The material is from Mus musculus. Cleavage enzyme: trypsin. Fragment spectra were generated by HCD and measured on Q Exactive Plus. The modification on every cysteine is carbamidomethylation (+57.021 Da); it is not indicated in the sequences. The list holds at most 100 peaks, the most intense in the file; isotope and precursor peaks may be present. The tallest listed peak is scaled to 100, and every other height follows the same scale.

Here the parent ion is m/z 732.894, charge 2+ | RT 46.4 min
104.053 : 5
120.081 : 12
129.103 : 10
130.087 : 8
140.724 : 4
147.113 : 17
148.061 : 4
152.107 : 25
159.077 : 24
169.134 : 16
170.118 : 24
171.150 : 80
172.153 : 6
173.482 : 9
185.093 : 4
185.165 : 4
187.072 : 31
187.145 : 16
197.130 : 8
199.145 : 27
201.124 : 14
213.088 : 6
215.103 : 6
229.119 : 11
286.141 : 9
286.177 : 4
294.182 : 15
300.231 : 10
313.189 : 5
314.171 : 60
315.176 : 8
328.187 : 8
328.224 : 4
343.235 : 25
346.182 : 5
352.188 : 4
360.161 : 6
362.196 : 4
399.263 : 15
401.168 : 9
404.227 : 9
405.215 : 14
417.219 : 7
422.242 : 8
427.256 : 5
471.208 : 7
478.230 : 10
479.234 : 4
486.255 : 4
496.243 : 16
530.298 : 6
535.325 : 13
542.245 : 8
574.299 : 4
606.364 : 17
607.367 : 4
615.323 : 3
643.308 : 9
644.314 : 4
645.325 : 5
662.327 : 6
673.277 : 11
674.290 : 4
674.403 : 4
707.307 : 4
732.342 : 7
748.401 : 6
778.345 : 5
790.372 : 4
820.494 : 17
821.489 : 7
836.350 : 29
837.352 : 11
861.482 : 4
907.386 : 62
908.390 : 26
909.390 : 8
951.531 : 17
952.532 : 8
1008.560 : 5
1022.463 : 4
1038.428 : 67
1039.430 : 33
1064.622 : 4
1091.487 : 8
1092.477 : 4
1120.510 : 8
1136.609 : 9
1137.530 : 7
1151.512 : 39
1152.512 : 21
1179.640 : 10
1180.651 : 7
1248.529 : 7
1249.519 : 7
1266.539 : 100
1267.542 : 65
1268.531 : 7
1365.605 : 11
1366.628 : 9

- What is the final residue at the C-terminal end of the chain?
  It is lysine (K).

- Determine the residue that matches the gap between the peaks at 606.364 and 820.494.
  The residue matching the gap of 214.130 is lysine (K) with hydroxyisobutyrylation, residue mass 214.132.

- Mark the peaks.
  * 147.11 = y1+
* 294.18 = y2+
* 422.24 = y3+
* 535.33 = y4+
* 606.36 = y5+
* 820.49 = y6+
* 951.53 = y7+
* 1064.62 = y8+
* 1179.64 = y9+
* 187.07 = b2+
* 286.14 = b3+
* 401.17 = b4+
* 129.10 = y1-H2O+
* 130.09 = y1-NH3+
* 404.23 = y3-H2O+
* 405.22 = y3-NH3+
* 496.24 = b5-H2O+
* 159.08 = a2+
* 313.19 = int. ALQ
* 328.19 = int. VDL
* 360.16 = int. DLM
* 399.26 = int. K(+86.04)AL
* 417.22 = int. MK(+86.04)A
* 104.05 = imm(M)
* 120.08 = imm(F)
* 607.37 = y5+ isotope
* 952.53 = y7+ isotope
* 1180.65 = y9+ isotope

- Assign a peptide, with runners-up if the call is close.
  DAVDLMK(+86.04)ALQFK
Assignment confidence: fairly confident, 90%

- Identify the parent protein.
  Serine hydrolase BPHL (Bphl, Q8R164), residues 120 to 131.

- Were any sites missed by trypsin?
  No, none.